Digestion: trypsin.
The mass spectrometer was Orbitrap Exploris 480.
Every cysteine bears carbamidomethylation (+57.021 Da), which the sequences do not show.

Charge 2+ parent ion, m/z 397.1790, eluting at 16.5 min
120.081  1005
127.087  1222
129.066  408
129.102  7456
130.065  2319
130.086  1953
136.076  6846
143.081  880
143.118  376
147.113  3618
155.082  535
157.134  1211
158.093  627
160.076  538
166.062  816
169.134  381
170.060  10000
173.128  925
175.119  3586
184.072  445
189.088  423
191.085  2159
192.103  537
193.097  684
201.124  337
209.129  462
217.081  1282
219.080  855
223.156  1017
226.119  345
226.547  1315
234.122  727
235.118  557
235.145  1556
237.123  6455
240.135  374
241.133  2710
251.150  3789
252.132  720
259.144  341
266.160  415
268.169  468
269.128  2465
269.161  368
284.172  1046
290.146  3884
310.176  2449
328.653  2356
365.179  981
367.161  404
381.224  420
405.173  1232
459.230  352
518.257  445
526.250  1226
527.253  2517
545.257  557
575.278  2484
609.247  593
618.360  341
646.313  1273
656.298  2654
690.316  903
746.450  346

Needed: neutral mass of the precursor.
Take the m/z, subtract 1.00728, multiply what remains by 2, and you get 792.343 Da.

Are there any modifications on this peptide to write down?
Yes. Modification entry: oxidation on M1.

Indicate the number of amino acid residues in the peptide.
A total of 7 residues.

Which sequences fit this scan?
1. M[+15.9949]AGLDDR 0.99

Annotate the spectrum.
* 155.082 = b2-CH4SO
* 158.093 = y1-NH3
* 175.119 = y1
* 191.085 = a2
* 219.080 = b2
* 290.146 = y2
* 365.179 = p-CH4SO^2
* 405.173 = y3
* 518.257 = y4
* 575.278 = y5
* 646.313 = y6

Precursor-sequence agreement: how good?
m/z calculated: 397.1791. Resulting error: -0.2 ppm.

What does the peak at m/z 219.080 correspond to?
m/z 219.080 represents b2, namely the first 2 residues (MA), charge 1+.